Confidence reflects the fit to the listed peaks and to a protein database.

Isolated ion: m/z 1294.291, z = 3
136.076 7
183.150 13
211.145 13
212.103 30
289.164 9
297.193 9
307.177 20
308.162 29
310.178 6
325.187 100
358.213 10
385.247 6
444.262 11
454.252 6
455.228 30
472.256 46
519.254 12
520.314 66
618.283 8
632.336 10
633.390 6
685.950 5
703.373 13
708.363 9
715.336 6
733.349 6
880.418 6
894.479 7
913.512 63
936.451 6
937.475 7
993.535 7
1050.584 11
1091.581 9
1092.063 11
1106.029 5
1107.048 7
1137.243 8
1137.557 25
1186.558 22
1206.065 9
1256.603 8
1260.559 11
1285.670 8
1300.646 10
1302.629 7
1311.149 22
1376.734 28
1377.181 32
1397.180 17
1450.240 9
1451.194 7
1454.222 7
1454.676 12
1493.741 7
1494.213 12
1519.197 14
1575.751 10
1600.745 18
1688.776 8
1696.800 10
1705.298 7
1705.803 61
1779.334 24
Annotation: 136.076 (Imm-Y), 183.150 (internal-PI-CO), 211.145 (internal-PI), 212.103 (b2), 289.164 (y2), 297.193 (a3), 307.177 (b3-H2O), 308.162 (b3-NH3), 325.187 (b3), 358.213 (internal-PIF), 444.262 (a4), 454.252 (b4-H2O), 455.228 (b4-NH3), 472.256 (b4), 519.254 (y4), 632.336 (y5), 703.373 (y6), 913.512 (y8), 936.451 (y17++), 1050.584 (y9), 1206.065 (y21++), 1300.646 (y11), 1302.629 (y23-NH3++), 1311.149 (y23++), 1696.800 (y30-NH3++), 1705.298 (y30++)
Candidate: NPIFPIYEDGNPINDYFLAGSQDYSHPIALTENR - 90%
Modifications: none; Elemental formula: C176H254N44O56; Theoretical neutral mass: 3879.8380 Da; Intensity explained: 50%; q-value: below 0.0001; Source protein: TonB-dependent receptor plug (Celly_1220, F0RG82); Residues: 396-429; Protein's organism: Cellulophaga lytica; Order taken from the database: N1-P2, P5-N11, P12-I13, N14-F17, L18-D23, Y24-S25, P27-I28, T31-E32, N33-R34

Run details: Organisms in this study: Cellulophaga lytica and Pseudosulfitobacter pseudonitzschiae. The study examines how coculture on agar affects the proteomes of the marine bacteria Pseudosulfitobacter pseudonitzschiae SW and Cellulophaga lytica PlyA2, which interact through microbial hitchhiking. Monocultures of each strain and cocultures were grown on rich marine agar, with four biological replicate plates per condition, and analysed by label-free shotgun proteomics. The sample: material: cells from agar colonies; medium: RMAR agar (1.2% agar). Peptides were produced with trypsin as the protease. Acquisition: HCD on Orbitrap Exploris 480.